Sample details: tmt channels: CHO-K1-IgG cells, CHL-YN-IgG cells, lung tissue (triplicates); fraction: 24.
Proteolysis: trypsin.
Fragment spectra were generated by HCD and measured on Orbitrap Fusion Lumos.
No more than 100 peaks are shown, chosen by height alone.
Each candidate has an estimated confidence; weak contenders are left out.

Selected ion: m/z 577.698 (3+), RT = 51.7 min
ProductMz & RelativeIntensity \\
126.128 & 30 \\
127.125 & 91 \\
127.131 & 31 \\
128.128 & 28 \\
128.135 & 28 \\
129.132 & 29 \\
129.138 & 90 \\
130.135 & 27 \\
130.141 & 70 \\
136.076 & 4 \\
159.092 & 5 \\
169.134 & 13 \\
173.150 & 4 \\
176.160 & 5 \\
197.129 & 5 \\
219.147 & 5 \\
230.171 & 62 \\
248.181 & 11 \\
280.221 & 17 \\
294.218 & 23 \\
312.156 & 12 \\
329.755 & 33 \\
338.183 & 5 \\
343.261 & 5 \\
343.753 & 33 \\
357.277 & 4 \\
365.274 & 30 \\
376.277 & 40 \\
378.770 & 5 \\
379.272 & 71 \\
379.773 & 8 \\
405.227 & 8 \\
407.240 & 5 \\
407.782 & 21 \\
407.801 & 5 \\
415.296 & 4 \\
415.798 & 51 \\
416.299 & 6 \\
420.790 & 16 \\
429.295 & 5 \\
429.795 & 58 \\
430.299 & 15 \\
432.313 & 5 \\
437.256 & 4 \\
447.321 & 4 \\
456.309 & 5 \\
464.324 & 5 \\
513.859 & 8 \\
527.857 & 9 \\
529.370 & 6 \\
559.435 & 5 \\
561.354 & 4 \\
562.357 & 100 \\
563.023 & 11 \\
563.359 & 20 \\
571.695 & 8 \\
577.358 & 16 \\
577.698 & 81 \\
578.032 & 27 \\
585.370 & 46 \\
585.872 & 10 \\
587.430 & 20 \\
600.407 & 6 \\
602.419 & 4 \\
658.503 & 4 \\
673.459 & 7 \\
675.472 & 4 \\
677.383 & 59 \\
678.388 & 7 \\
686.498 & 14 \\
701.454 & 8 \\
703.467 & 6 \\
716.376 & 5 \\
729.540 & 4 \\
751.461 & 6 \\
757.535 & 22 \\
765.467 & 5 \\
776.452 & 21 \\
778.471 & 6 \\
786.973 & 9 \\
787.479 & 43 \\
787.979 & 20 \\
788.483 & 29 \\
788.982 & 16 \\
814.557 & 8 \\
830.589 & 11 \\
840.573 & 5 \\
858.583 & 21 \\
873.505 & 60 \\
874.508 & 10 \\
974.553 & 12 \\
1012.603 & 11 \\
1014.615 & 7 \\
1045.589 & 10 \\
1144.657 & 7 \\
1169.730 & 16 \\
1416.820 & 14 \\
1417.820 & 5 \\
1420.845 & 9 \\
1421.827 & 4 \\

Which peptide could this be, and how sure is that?
(tmt)-K(tmt)VATPVDWK(tmt)
Conf.: 99%
Next best: n/a

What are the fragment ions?
m/z 126.128: reporter
m/z 127.125: reporter
m/z 127.131: reporter
m/z 128.128: reporter
m/z 128.135: reporter
m/z 129.132: reporter
m/z 129.138: reporter
m/z 130.135: reporter
m/z 130.141: reporter
m/z 159.092: imm(W)
m/z 169.134: int PV-CO
m/z 197.129: int PV
m/z 230.171: whole tag
m/z 294.218: b_1^2
m/z 312.156: int PVD
m/z 343.753: b_2^2
m/z 376.277: y_1
m/z 379.272: b_3^2
m/z 379.773: b_3^2 isotope
m/z 420.790: b_4-H2O^2
m/z 429.795: b_4^2
m/z 430.299: b_4^2 isotope
m/z 437.256: y_5^2
m/z 527.857: b_6^2
m/z 559.435: a_1
m/z 562.357: y_2
m/z 563.359: y_2 isotope
m/z 571.695: p-H2O^3
m/z 577.698: p^3
m/z 578.032: p^3 isotope
m/z 585.370: b_7^2
m/z 585.872: b_7^2 isotope
m/z 587.430: b_1
m/z 658.503: a_2
m/z 677.383: y_3
m/z 678.388: y_3 isotope
m/z 686.498: b_2
m/z 729.540: a_3
m/z 757.535: b_3
m/z 776.452: y_4
m/z 830.589: a_4
m/z 840.573: b_4-H2O
m/z 858.583: b_4
m/z 873.505: y_5
m/z 874.508: y_5 isotope
m/z 974.553: y_6
m/z 1045.589: y_7
m/z 1144.657: y_8
m/z 1169.730: b_7